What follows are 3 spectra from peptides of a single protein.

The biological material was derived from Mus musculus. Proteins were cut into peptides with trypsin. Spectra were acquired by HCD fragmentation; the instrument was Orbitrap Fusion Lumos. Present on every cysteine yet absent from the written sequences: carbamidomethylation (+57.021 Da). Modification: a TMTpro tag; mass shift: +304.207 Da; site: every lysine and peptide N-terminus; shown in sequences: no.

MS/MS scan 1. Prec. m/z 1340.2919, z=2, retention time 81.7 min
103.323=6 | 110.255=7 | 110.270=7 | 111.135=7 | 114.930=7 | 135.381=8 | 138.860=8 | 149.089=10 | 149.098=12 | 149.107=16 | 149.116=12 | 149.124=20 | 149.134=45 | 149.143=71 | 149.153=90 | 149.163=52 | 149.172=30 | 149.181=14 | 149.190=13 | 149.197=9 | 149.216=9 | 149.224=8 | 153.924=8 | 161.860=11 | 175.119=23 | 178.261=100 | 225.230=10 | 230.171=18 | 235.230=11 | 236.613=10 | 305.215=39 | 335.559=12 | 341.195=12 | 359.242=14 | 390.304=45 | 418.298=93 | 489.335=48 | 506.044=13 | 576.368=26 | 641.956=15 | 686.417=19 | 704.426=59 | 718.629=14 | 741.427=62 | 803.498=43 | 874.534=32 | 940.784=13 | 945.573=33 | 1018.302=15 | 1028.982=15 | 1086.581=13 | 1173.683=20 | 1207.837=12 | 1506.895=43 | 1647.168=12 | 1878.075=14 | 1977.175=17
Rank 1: IASQVAALDLGYKPGVEAIR (99%)
Matched peaks:
103.323=6 ? | 110.255=7 ? | 110.270=7 ? | 111.135=7 ? | 114.930=7 ? | 135.381=8 ? | 138.860=8 ? | 149.089=10 ? | 149.098=12 ? | 149.107=16 ? | 149.116=12 ? | 149.124=20 ? | 149.134=45 ? | 149.143=71 ? | 149.153=90 ? | 149.163=52 ? | 149.172=30 ? | 149.181=14 ? | 149.190=13 ? | 149.197=9 ? | 149.216=9 ? | 149.224=8 ? | 153.924=8 ? | 161.860=11 ? | 175.119=23 y1+ | 178.261=100 ? | 225.230=10 ? | 230.171=18 ? | 235.230=11 ? | 236.613=10 ? | 305.215=39 cleaved tag | 335.559=12 ? | 341.195=12 ? | 359.242=14 y3+ | 390.304=45 a1+ | 418.298=93 b1+ | 489.335=48 b2+ | 506.044=13 ? | 576.368=26 b3+ | 641.956=15 ? | 686.417=19 b4-H2O+ | 704.426=59 b4+ | 718.629=14 ? | 741.427=62 y7+ | 803.498=43 b5+ | 874.534=32 b6+ | 940.784=13 ? | 945.573=33 b7+ | 1018.302=15 ? | 1028.982=15 ? | 1086.581=13 ? | 1173.683=20 b9+ | 1207.837=12 ? | 1506.895=43 y11+ | 1647.168=12 ? | 1878.075=14 ? | 1977.175=17 ?

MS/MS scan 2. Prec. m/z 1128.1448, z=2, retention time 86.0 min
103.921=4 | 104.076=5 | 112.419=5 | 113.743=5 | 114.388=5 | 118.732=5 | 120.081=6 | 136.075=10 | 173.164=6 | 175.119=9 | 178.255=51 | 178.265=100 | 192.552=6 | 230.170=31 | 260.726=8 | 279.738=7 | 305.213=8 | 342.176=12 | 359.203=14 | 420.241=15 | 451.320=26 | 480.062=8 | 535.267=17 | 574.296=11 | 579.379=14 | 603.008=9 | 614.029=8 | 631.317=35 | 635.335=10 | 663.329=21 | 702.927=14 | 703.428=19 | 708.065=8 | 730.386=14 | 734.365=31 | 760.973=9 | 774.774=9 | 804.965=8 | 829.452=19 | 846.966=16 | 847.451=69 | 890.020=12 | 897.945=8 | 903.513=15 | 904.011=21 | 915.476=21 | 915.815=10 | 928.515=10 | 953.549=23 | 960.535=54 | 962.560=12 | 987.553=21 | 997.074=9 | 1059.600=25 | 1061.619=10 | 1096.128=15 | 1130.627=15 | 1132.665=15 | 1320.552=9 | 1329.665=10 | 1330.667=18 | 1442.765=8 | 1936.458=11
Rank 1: DDGAAILVAVSNM[Oxidation]VQK (90%)
Matched peaks:
103.921=4 ? | 104.076=5 ? | 112.419=5 ? | 113.743=5 ? | 114.388=5 ? | 118.732=5 ? | 120.081=6 ? | 136.075=10 ? | 173.164=6 ? | 175.119=9 ? | 178.255=51 ? | 178.265=100 ? | 192.552=6 ? | 230.170=31 ? | 260.726=8 ? | 279.738=7 ? | 305.213=8 cleaved tag | 342.176=12 ? | 359.203=14 ? | 420.241=15 b1+ | 451.320=26 y1+ | 480.062=8 ? | 535.267=17 b2+ | 574.296=11 ? | 579.379=14 y2+ | 603.008=9 ? | 614.029=8 ? | 631.317=35 ? | 635.335=10 a4+ | 663.329=21 b4+ | 702.927=14 ? | 703.428=19 ? | 708.065=8 ? | 730.386=14 ? | 734.365=31 b5+ | 760.973=9 ? | 774.774=9 ? | 804.965=8 ? | 829.452=19 ? | 846.966=16 ? | 847.451=69 b6+ | 890.020=12 ? | 897.945=8 ? | 903.513=15 ? | 904.011=21 ? | 915.476=21 ? | 915.815=10 ? | 928.515=10 ? | 953.549=23 ? | 960.535=54 b7+ | 962.560=12 y6-CH4SO+ | 987.553=21 ? | 997.074=9 ? | 1059.600=25 b8+ | 1061.619=10 ? | 1096.128=15 precursor-CH4SO++ | 1130.627=15 b9+ | 1132.665=15 y8-CH4SO+ | 1320.552=9 ? | 1329.665=10 ? | 1330.667=18 ? | 1442.765=8 ? | 1936.458=11 ?
Likely co-fragmented peptide: RLGKPEDCAGIVSFLCSEDASYINGETVVVGGGTPSR, charge 4, m/z 1127.33; its peaks: y1+ 175.119, y3+ 359.203, y6+ 574.296, y7+ 631.317, y8+ 730.386, y9+ 829.452, y15+ 1442.765

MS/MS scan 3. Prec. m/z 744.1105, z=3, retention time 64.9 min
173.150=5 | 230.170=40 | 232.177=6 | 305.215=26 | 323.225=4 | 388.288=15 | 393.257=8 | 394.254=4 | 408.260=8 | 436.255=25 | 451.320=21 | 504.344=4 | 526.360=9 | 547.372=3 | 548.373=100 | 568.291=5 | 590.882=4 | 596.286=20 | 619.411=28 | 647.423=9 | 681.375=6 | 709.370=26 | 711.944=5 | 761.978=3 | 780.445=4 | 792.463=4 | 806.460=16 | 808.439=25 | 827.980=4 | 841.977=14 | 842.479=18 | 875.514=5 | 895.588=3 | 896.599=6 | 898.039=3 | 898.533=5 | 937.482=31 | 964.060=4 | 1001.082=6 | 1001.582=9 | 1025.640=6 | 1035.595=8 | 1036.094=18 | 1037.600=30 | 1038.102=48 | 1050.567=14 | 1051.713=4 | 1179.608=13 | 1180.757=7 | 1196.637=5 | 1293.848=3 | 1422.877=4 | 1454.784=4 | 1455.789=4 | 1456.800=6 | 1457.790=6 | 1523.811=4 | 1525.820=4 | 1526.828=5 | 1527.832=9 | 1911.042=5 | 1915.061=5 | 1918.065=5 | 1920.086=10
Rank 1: MCLVEIEKAPK (99%)
Matched peaks:
173.150=5 ? | 230.170=40 ? | 232.177=6 ? | 305.215=26 cleaved tag | 323.225=4 ? | 388.288=15 ? | 393.257=8 ? | 394.254=4 ? | 408.260=8 a1+ | 436.255=25 b1+ | 451.320=21 y1+ | 504.344=4 internal KA | 526.360=9 y4++ | 547.372=3 ? | 548.373=100 y2+ | 568.291=5 a2+ | 590.882=4 y5++ | 596.286=20 b2+ | 619.411=28 y3+ | 647.423=9 y6++ | 681.375=6 a3+ | 709.370=26 b3+ | 711.944=5 y7++ | 761.978=3 ? | 780.445=4 a4+ | 792.463=4 ? | 806.460=16 b8++ | 808.439=25 b4+ | 827.980=4 ? | 841.977=14 b9++ | 842.479=18 b9++ isotope | 875.514=5 ? | 895.588=3 ? | 896.599=6 ? | 898.039=3 y10++ | 898.533=5 ? | 937.482=31 b5+ | 964.060=4 ? | 1001.082=6 ? | 1001.582=9 ? | 1025.640=6 ? | 1035.595=8 ? | 1036.094=18 ? | 1037.600=30 ? | 1038.102=48 ? | 1050.567=14 b6+ | 1051.713=4 y4+ | 1179.608=13 b7+ | 1180.757=7 y5+ | 1196.637=5 ? | 1293.848=3 y6+ | 1422.877=4 y7+ | 1454.784=4 ? | 1455.789=4 ? | 1456.800=6 ? | 1457.790=6 ? | 1523.811=4 ? | 1525.820=4 ? | 1526.828=5 ? | 1527.832=9 ? | 1911.042=5 ? | 1915.061=5 ? | 1918.065=5 ? | 1920.086=10 ?

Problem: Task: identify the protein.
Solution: NADH-ubiquinone oxidoreductase 75 kDa subunit, mitochondrial (Ndufs1, Q91VD9).

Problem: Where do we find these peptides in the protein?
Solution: MCLVEIEKAPK (77-87), DDGAAILVAVSNMVQK (484-499), IASQVAALDLGYKPGVEAIR (519-538).

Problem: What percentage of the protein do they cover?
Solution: The peptides cover 47 of the 727 residues, i.e. 6%.